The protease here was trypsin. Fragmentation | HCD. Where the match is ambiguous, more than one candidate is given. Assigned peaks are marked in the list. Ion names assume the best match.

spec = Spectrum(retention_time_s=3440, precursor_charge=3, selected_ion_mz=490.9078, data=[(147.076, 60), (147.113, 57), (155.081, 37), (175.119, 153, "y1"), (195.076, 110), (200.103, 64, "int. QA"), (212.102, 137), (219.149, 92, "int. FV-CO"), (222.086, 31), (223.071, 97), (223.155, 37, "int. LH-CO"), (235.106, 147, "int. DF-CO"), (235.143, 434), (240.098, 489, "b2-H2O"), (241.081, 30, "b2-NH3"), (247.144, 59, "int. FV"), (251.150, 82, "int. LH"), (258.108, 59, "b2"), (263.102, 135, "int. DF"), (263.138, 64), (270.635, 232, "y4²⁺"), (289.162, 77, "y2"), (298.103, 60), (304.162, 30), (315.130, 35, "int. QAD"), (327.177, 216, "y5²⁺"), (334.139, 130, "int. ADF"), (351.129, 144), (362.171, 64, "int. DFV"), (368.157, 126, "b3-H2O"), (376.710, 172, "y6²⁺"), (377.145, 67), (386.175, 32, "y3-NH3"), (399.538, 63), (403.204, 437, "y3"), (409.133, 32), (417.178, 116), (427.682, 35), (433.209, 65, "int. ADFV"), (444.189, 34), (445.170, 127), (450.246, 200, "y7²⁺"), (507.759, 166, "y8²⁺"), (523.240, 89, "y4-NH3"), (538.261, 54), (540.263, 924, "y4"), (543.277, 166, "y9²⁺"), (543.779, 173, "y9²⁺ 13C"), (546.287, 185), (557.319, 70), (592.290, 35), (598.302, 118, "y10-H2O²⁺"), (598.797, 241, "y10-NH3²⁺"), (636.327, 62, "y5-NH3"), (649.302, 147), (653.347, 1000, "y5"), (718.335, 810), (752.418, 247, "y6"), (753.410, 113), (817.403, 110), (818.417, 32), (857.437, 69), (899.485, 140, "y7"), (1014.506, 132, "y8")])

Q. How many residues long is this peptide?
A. It has 12 residues.

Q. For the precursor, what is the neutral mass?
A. Take the m/z, subtract 1.00728, multiply what remains by 3, and you get 1469.702 Da.

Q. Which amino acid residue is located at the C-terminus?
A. Arginine, i.e. R.

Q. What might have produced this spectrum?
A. EQQADFVLHNNR
Certainty: 99%
Runners-up: n/a

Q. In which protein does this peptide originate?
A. Dephospho-CoA kinase (coaE, Q6MIK8, Bdellovibrio bacteriovorus), residues 167 to 178.

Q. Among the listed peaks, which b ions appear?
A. b2.

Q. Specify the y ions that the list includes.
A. y1, y2, y3, y4, y5, y6, y7, y8 and y9.

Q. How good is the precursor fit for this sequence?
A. Using the theoretical m/z of 490.9077, one obtains an error of +0.3 ppm.